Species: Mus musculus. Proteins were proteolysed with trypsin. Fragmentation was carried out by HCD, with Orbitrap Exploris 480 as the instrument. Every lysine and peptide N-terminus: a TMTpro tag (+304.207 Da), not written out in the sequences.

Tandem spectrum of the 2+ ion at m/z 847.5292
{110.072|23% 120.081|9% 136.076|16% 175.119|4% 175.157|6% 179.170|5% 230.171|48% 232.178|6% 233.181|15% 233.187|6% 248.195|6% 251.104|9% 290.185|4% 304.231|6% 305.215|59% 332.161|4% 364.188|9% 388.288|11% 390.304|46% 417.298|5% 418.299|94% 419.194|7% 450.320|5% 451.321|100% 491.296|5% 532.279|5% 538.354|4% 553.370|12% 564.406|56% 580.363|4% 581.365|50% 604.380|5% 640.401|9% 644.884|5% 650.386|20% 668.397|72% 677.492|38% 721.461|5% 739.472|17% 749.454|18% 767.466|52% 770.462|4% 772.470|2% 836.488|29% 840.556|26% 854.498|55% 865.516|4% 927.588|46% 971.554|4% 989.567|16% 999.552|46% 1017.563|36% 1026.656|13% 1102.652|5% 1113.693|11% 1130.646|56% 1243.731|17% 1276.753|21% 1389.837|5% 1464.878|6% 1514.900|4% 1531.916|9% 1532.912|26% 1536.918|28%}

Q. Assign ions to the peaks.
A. y1 451.321 | y2 564.406 | y3 677.492 | y4 840.556 | y5 927.588 | y6 1026.656 | y7 1113.693 | y8 1276.753 | b1 418.299 | b2 581.365 | b3 668.397 | b4 767.466 | b5 854.498 | b6 1017.563 | b7 1130.646 | b8 1243.731 | b3-H2O 650.386 | b4-H2O 749.454 | b5-H2O 836.488 | b6-H2O 999.552 | a1 390.304 | a2 553.370 | a3 640.401 | a4 739.472 | a6 989.567 | a7 1102.652 | internal YS 251.104 | internal SYL 364.188 | Y immonium 136.076 | intact tag 305.215

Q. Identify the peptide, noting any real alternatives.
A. LYSVSYLLK (99%)

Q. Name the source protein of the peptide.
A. Filamin-A (Flna, Q8BTM8), residues 2613 to 2621.

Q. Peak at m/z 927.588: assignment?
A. The signal at m/z 927.588 is annotated y5: the last 5 residues (SYLLK), charge 1+.